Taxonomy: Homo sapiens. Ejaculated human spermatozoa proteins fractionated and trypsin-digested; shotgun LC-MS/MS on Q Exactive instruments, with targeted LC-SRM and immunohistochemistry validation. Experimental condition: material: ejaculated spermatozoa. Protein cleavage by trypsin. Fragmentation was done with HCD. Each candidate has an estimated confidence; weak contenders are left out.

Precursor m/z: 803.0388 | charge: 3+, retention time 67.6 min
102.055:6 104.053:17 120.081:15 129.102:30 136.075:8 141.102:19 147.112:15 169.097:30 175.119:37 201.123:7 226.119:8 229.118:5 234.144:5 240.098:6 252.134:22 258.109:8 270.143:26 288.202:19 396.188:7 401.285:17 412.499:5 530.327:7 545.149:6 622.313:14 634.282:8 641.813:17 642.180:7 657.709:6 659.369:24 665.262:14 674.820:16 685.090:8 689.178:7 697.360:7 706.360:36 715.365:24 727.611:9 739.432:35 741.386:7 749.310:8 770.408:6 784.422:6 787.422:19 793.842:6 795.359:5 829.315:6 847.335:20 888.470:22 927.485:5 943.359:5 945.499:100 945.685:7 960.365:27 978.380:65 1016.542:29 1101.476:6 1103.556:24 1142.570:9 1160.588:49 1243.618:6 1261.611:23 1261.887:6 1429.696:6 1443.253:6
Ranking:
- N[+0.9840]NDKTDTGMPATGSAGTQEELLR [0.55]
- NN[+0.9840]DKTDTGMPATGSAGTQEELLR [0.45]
The peaks do not settle the modification site.
Protein match: [F-actin]-monooxygenase MICAL1 (MICAL1, Q8TDZ2)
Species: Homo sapiens
Interpreted peaks, assuming the first: y8 at 945.499 | b9 at 978.380 | y11 at 1160.588 | y1 at 175.119 | y14-18(2+) at 706.360 | PA internal at 169.097 | y9 at 1016.542 | b9-18 at 960.365 | PAT internal at 270.143 | y14(2+) at 715.365 | y5 at 659.369 | y10 at 1103.556 | PAT-18 internal at 252.134 | y7 at 888.470 | b8 at 847.335 | PA-28 internal at 141.102 | y6 at 787.422 | y2 at 288.202 | y3 at 401.285 | imm M at 104.053 | y12-18(2+) at 622.313 | y11-18 at 1142.570 | QE internal at 258.109 | y4 at 530.327 | y6-17 at 770.408 | y12-18 at 1243.618 | imm E at 102.055 | QE-18 internal at 240.098 | y8-18 at 927.485